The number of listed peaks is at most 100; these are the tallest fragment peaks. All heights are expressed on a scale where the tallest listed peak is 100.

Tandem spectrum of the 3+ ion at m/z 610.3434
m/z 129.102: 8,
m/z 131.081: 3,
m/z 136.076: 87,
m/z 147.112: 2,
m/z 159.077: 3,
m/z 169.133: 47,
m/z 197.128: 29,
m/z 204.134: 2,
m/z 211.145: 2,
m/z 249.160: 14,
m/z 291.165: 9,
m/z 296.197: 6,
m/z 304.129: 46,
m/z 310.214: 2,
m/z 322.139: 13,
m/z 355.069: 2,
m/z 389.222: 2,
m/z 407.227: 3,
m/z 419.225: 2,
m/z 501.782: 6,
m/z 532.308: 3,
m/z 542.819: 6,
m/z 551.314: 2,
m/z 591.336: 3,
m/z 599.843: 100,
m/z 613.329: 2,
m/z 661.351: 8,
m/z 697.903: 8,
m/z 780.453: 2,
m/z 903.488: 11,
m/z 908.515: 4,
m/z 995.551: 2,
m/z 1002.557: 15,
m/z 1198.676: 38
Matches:
  GTYIPVPVVK(gg)ELQSGK, probability 99%
Formula: C83H137N21O25
Precursor error: -0.6 ppm
Matched intensity: 94%
Bonds covered: 14 of 15
Taxon: Mus musculus
Neutral mass: 1828.008 Da
Order taken from the database: P5-V6
Fragment matches:
| m/z | ion |
|---|---|
| 129.102 | y_1-H2O |
| 131.081 | a_2 |
| 136.076 | imm Y |
| 147.112 | y_1 |
| 159.077 | b_2 |
| 169.133 | internal PV-CO |
| 197.128 | internal PV |
| 204.134 | y_2 |
| 211.145 | internal IP |
| 291.165 | y_3 |
| 296.197 | internal VPV |
| 304.129 | b_3-H2O |
| 310.214 | internal IPV |
| 322.139 | b_3 |
| 419.225 | y_4 |
| 501.782 | y_8++ |
| 532.308 | y_5 |
| 551.314 | y_9++ |
| 591.336 | y_15+++ |
| 599.843 | y_10++ |
| 613.329 | b_6-H2O |
| 661.351 | y_6 |
| 697.903 | y_12++ |
| 903.488 | y_7 |
| 908.515 | b_9-H2O |
| 1002.557 | y_8 |
| 1198.676 | y_10 |

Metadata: Organism of origin: Mus musculus. The study profiles protein ubiquitination in mouse macrophages polarized by different stimuli. Macrophages treated with PBS (control), LPS (pro-inflammatory) or IL-4 (alternative stimulation) were subjected to ubiquitin-remnant (K-ε-GG) peptide enrichment and label-free LC-MS/MS, one run per condition. Sample conditions: material: macrophages; treatment: lipopolysaccharide; extract: K-ε-GG ubiquitin remnant peptide enrichment. Protease for the digest: trypsin. Instrument: Q Exactive (fragmentation by HCD).